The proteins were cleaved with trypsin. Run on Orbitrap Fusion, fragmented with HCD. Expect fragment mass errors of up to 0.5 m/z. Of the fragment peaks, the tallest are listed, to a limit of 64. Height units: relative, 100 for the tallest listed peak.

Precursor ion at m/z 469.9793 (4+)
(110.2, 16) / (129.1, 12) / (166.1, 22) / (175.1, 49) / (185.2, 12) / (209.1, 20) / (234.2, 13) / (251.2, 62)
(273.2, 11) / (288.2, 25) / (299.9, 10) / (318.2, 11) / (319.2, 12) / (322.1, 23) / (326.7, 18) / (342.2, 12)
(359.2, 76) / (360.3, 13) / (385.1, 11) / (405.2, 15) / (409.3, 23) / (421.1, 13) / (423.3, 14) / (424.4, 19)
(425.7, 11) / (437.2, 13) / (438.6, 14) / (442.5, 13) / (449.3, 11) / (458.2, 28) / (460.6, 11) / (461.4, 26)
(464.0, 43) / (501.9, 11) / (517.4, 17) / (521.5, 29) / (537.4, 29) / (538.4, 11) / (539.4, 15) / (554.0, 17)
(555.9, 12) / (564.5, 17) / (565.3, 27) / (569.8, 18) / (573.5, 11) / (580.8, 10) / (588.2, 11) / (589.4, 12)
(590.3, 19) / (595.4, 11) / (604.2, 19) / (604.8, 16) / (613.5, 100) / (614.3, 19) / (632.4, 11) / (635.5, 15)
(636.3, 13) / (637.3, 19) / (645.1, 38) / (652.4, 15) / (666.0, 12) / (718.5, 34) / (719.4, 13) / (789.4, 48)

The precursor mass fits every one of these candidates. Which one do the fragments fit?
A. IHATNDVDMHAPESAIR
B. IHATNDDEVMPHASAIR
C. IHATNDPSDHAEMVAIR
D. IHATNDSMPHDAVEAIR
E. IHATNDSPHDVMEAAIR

C fits best. How many b and y ions match? 12 for A, 14 for B, 21 for C, 14 for D and 15 for E.

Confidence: 99%
Assigned peaks: immonium H = 110.2 | y1 = 175.1 | b2 = 251.2 | y2 = 288.2 | b3 = 322.1 | b6(2+) = 326.7 | y3 = 359.2 | y3+i = 360.3 | b4-18 = 405.2 | b4 = 423.3 | y4 = 458.2 | y8(2+) = 464.0 | y9(2+) = 521.5 | b5 = 537.4 | b5+i = 538.4 | y5 = 589.4 | y11(2+) = 613.5 | b12(2+) = 645.1 | b6 = 652.4 | y6 = 718.5 | y6+i = 719.4 | y7 = 789.4